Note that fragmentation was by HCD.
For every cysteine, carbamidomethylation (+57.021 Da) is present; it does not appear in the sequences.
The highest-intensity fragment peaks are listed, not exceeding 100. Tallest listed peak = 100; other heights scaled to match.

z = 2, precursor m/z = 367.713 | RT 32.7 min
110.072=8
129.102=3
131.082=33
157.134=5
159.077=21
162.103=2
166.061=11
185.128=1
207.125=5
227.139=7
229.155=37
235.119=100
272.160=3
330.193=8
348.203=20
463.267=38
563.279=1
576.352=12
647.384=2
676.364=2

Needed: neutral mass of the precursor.
With 1.00728 as the proton mass, (m/z − 1.00728) × 2 = 733.411 Da.

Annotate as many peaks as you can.
- y2, 229.155
- y4, 463.267
- y5, 576.352
- y6, 647.384
- b2, 159.077
- b3, 272.160
- y3-H2O, 348.203
- a2, 131.082
- AI-CO internal, 157.134
- AI internal, 185.128
- PH-CO internal, 207.125
- PH internal, 235.119
- imm. H, 110.072

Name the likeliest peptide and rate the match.
SAIPHPL (prob. 98%)

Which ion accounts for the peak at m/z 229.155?
Peak at m/z 229.155, assigned y2: the last 2 residues (PL), charge 1+.

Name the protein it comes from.
COP9 signalosome complex subunit 2 (COPS2, P61201), residues 226 to 232.

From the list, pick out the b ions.
b2 and b3.